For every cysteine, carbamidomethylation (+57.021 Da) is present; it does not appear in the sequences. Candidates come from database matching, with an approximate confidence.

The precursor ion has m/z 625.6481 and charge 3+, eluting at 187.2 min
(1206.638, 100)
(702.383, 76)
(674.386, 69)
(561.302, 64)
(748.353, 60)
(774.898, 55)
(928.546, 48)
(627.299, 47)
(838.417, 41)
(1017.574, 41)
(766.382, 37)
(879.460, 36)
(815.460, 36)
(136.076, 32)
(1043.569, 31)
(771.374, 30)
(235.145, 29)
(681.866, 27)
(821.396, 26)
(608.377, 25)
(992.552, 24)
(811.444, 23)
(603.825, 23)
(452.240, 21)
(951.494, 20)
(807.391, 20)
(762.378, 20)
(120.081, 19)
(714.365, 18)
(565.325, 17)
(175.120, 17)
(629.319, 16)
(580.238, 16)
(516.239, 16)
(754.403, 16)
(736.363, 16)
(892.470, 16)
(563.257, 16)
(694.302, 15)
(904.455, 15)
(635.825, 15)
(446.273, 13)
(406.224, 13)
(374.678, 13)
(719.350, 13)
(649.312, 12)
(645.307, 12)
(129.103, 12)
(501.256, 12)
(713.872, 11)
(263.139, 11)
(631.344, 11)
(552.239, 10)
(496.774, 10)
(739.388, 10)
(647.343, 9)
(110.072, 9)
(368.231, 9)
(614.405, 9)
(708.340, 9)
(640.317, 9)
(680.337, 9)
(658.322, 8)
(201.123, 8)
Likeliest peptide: VYADGVYDLLHLGHM(ox)R - confident
PTMs: oxidation on M15
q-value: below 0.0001
Neutral mass: 1873.922 Da
Order taken from the database: V1-Y2, G5-V6, Y7-D8, G13-M15
Ions assigned: 110.07 [imm. H]; 136.08 [imm. Y]; 175.12 [y1]; 235.15 [a2]; 263.14 [b2]; 452.24 [y4-CH4SO]; 496.77 [y8++]; 516.24 [y4]; 565.33 [y5-CH4SO]; 603.83 [y10-CH4SO++]; 627.30 [y10-NH3++]; 629.32 [y5]; 635.83 [y10++]; 680.34 [b12++]; 681.87 [y12-CH4SO++]; 702.38 [y6-CH4SO]; 713.87 [y12++]; 762.38 [y13-H2O++]; 766.38 [y6]; 771.37 [y13++]; 815.46 [y7-CH4SO]; 879.46 [y7]; 928.55 [y8-CH4SO]; 992.55 [y8]; 1206.64 [y10-CH4SO]

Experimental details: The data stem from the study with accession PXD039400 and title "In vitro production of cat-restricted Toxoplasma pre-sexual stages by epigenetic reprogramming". Organisms in this study: Homo sapiens and Toxoplasma gondii RH. Experimental condition: strain: RH AP2XII-1 mAID / AP2XI-2 mAID; material: infected human foreskin fibroblast cells; genotype: AP2XII-1 and AP2XI-2 conditional double knockdown (auxin-inducible degron); treatment: indole-3-acetic acid (AP2 depletion); time: 48 h; medium: DMEM with 10% fetal bovine serum. Enzyme used for proteolysis: trypsin. MS used: Q Exactive HF.